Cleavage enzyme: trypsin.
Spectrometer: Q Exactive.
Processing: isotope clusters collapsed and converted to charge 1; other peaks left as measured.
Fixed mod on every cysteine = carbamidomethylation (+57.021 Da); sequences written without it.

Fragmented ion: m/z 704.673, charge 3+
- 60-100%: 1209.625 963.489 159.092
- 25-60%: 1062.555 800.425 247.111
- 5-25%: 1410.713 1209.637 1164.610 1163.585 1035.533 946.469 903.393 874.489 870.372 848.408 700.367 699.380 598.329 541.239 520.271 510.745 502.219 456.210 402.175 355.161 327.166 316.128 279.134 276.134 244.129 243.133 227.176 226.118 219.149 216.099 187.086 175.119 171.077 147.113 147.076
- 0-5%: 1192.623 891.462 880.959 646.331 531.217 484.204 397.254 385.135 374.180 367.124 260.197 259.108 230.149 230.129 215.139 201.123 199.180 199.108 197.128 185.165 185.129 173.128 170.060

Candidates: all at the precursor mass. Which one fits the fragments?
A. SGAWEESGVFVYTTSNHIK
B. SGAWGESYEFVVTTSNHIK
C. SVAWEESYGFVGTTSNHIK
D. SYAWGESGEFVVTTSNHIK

Candidate A. Matched b and y ions per candidate: 12 for A, 8 for B, 7 for C and 6 for D.

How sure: 99%
Peaks accounted for: 147.11 y1+ | 159.09 imm(W) | 216.10 b3+ | 226.12 int. SGV-H2O | 244.13 int. SGV | 260.20 y2+ | 316.13 int. WE | 374.18 a4+ | 397.25 y3+ | 402.18 b4+ | 531.22 b5+ | 598.33 y5+ | 646.33 y11-NH3++ | 699.38 y6+ | 800.43 y7+ | 946.47 y8-NH3+ | 963.49 y8+ | 1062.56 y9+ | 1209.63 y10+